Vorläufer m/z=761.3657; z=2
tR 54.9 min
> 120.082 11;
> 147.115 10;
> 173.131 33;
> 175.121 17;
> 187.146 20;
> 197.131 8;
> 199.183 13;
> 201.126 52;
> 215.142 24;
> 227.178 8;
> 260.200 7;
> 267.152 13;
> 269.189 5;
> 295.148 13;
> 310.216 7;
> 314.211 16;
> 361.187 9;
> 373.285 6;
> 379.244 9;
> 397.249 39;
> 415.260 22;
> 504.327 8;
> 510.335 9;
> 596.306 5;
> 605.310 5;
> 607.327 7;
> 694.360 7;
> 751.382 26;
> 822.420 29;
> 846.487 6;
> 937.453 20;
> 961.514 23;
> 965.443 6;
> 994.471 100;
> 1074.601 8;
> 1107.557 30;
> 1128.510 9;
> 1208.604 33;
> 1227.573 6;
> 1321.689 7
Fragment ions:
175.121: y1
607.327: y5
361.187: y6^2
965.443: y8
1128.510: y9
1227.573: y10
295.148: b2
267.152: a2
120.082: imm. F
Possible sequences:
- FFVYDENIDGFR (confidence 90%)
Modified residues: none | Formula: C72H96N16O21 | Monoisotopic mass: 1520.6936 Da | Precursor error: +15.3 ppm | Bond coverage: 6 of 11 | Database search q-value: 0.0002 | Measured neutral mass: 1520.717 Da
Likely interfering peptide: IITHPNFNGNTLDNDIMLIK, charge 3, m/z 761.74; its peaks: y1 147.115, b2 227.178, y2 260.200, y3 373.285, y4 504.327, y7 846.487, y8 961.514, y9 1074.601

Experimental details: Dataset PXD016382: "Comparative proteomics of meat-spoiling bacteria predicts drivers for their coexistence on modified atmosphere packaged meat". Experimental condition: material: bacterial cells; medium: meat simulation medium; time: exponential growth phase. Proteins were cut into peptides with trypsin. Acquisition details: instrument Q Exactive HF-X, fragmentation HCD.